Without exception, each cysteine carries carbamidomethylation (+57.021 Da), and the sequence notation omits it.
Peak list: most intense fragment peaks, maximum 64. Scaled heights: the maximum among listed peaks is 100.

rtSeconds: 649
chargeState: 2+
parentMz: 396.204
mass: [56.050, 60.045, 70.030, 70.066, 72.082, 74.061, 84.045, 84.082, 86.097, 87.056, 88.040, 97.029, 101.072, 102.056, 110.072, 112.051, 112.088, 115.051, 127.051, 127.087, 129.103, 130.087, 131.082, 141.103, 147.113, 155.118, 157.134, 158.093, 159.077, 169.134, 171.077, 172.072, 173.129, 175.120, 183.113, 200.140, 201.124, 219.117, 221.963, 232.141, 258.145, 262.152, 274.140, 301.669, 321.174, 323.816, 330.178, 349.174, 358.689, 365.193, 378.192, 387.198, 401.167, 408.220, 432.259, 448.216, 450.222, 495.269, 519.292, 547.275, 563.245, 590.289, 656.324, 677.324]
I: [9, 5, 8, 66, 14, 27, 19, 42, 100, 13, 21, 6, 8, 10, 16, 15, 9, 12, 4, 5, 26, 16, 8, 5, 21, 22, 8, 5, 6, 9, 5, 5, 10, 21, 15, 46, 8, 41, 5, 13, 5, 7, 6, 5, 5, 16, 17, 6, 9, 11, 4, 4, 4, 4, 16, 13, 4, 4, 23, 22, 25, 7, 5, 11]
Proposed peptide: GGGTSGSLR (very strong)
Intensity explained: 29% | Cleavages seen: 5 of 8 | Protein match: Nipped-B-like protein (NIPBL, Q6KC79) | Measured neutral mass: 790.393 Da | Order not fixed by the main ion series: G6-L8
Assigned peaks: {"imm(S)": 60.045, "imm(T)": 74.061, "imm(L/I)": 86.097, "a(2)": 87.056, "imm(R-17)": 112.088, "b(2)": 115.051, "y(1)-17": 158.093, "b(3)": 172.072, "y(1)": 175.120, "internal-GSL": 258.145, "y(6)-18(2+)": 301.669, "y(7)-18(2+)": 330.178, "y(8)-18(2+)": 358.689, "parent-18(2+)": 387.198, "y(4)": 432.259, "y(5)": 519.292}

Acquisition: Biological source: Homo sapiens. Urea denaturation and sonication, DTT reduction, iodoacetamide alkylation, LysC/trypsin overnight digestion, C18 StageTip cleanup; label-free LC-MS/MS on Orbitrap instruments. Sample conditions: time: 7 h; method: label-free. Peptides were generated by digestion with trypsin. Fragmentation by HCD.